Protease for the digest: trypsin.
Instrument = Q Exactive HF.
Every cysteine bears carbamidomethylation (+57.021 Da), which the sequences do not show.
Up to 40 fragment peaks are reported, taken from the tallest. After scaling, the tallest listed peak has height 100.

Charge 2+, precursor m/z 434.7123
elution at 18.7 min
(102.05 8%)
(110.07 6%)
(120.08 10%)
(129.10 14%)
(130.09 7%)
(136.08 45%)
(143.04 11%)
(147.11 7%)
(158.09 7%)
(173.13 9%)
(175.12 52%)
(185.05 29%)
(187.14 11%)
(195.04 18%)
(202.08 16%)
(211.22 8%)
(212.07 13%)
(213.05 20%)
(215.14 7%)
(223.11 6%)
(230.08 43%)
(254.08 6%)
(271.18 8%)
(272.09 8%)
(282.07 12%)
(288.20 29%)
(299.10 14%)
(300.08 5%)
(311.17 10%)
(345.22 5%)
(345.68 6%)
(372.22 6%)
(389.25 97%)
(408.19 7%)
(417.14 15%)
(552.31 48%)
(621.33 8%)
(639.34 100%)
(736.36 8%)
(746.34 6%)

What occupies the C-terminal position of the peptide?
R = arginine.

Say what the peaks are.
y5 (639.34); y3 (389.25); y1 (175.12); y4 (552.31); immonium Y (136.08); b2 (230.08); y2 (288.20); b2-NH3 (213.05); a2 (202.08); b3-H2O (299.10); b2-H2O (212.07); int TI-CO (187.14); y5-H2O 2+ (311.17); y5-H2O (621.33); y2-NH3 (271.18); y6-NH3 (736.36); int TI (215.14); y1-NH3 (158.09); y3-NH3 (372.22); b3-NH3 (300.08)

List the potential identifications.
1) DNSYTIR, probability 0.99

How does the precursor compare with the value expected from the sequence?
From the calculated m/z, 434.7116, an error of +1.6 ppm follows.

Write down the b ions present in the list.
b2.

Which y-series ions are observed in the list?
y1, y2, y3, y4 and y5.

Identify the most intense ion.
m/z 639.34 corresponds to y5, i.e. the last 5 residues (SYTIR), charge 1+.